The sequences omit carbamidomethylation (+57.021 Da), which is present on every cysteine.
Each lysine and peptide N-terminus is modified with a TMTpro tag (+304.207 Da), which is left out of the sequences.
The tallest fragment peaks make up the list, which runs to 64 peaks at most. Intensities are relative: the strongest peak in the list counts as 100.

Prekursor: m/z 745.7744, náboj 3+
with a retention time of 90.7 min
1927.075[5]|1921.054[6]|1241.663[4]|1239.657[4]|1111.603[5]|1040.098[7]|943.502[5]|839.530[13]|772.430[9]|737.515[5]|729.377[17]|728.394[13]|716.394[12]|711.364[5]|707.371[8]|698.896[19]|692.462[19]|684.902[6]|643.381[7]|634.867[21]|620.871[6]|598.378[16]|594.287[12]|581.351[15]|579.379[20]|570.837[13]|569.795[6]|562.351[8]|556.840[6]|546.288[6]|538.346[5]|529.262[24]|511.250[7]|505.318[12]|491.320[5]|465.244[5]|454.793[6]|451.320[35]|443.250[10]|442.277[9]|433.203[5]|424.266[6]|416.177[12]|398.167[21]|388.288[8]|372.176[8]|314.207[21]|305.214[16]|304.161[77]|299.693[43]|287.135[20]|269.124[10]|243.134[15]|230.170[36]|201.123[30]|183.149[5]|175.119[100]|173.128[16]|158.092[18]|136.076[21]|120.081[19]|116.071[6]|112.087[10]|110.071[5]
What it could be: {"KGNTMQQFLQK": 0.99}
PTMs: only the fixed ones; Molecular formula: C81[13C]21H170N20[15N]6O26S; Calculated monoisotopic mass: 2234.3027 Da; Mass error: -0.6 ppm; Cleavages seen: 9 of 10; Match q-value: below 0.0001; Organism: Homo sapiens
Ion assignments:
mz,ion
120.081,Imm-F
305.214,tag ion
443.250,y8 3+
451.320,y1
454.793,b3 2+
505.318,b4 2+
562.351,y2-NH3
570.837,b5 2+
579.379,y2
634.867,b6 2+
692.462,y3
698.896,b7 2+
737.515,b1
772.430,b8 2+
839.530,y4

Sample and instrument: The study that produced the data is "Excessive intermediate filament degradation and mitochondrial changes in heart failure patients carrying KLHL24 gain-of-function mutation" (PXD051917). Organism(s): Homo sapiens. Proteins were digested with trypsin. Spectra from Orbitrap Exploris 480, fragmentation method HCD.